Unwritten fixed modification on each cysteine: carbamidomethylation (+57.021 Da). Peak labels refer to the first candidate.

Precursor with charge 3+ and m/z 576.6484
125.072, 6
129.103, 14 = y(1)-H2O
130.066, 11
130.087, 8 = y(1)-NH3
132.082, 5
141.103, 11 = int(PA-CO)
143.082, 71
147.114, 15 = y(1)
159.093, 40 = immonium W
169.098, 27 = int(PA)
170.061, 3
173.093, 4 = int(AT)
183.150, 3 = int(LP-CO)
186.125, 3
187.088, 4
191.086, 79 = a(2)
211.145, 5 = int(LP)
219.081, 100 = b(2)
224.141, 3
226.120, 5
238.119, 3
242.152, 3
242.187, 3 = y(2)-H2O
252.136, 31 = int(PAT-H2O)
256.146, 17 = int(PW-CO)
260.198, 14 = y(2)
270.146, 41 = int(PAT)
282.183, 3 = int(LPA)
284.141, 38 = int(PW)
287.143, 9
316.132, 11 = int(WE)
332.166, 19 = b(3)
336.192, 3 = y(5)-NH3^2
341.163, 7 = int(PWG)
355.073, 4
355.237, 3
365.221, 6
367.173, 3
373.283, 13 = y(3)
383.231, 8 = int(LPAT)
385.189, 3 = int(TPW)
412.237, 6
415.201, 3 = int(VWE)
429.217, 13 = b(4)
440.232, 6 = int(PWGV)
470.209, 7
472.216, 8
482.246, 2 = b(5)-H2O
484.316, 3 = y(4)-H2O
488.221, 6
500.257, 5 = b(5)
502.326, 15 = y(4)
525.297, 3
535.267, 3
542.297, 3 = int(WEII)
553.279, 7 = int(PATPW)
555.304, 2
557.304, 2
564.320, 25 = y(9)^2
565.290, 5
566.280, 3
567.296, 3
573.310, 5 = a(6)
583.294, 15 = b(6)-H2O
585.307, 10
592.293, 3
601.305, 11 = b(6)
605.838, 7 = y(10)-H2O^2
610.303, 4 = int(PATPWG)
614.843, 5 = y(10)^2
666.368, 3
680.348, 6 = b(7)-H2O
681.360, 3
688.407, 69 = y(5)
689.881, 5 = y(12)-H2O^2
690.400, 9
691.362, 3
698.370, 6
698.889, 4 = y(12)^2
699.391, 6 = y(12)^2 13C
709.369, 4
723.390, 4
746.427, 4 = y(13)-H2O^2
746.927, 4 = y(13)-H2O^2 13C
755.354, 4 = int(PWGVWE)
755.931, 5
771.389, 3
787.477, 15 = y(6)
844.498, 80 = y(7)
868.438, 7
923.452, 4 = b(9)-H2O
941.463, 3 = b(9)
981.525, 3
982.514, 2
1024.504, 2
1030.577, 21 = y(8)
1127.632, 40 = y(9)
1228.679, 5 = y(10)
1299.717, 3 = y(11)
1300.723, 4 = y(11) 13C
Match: SMLPATPWGVWEIIK, very high
Mods: none
Calculated monoisotopic mass: 1726.9116 Da
Precursor error: +6.8 ppm
Taxon: Homo sapiens
Observed mass: 1726.923 Da
Stretches of unproven order: S1-M2

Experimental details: Species of origin: Homo sapiens. Fragmentation type: HCD.